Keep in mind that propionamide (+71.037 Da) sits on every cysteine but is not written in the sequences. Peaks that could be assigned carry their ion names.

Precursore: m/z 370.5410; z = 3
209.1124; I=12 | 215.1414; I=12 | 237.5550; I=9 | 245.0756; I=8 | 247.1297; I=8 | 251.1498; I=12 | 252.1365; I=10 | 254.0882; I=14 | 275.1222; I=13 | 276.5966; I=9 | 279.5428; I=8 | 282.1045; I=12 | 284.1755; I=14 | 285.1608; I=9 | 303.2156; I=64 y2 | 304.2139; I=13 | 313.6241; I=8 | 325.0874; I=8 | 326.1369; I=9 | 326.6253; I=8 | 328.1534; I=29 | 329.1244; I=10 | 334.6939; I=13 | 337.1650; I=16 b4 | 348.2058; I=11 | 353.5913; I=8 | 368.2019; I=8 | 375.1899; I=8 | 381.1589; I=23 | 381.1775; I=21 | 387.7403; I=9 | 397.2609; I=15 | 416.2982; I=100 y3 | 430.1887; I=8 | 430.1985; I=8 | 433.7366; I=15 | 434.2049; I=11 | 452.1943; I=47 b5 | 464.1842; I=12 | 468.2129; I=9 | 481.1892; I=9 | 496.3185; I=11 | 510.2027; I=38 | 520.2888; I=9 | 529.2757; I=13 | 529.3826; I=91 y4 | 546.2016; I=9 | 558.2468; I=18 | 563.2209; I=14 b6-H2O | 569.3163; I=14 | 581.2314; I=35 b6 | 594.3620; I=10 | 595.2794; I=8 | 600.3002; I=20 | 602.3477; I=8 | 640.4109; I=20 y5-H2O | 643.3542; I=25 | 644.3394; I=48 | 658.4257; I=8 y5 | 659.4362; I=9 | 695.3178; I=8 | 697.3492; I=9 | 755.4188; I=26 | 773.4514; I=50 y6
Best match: AHGADELLKR - 0.98
Monoisotopic mass: 1108.5989 Da; Share of listed intensity explained: 39%; Bond coverage: 5 of 9; Protein: Actin-related protein 2/3 complex subunit 2 (ARPC2, O15144); Species: Homo sapiens; Observed mass: 1108.601 Da; Order taken from the database: A1-A4, K9-R10

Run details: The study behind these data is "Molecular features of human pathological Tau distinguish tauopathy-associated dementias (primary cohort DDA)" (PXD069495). The sample analysed here came from Homo sapiens. Sample details: material: cerebral cortex; clinical group: chronic traumatic encephalopathy; extract: sarkosyl-insoluble fraction. Proteins were subjected to digestion with trypsin. MS used: timsTOF Pro.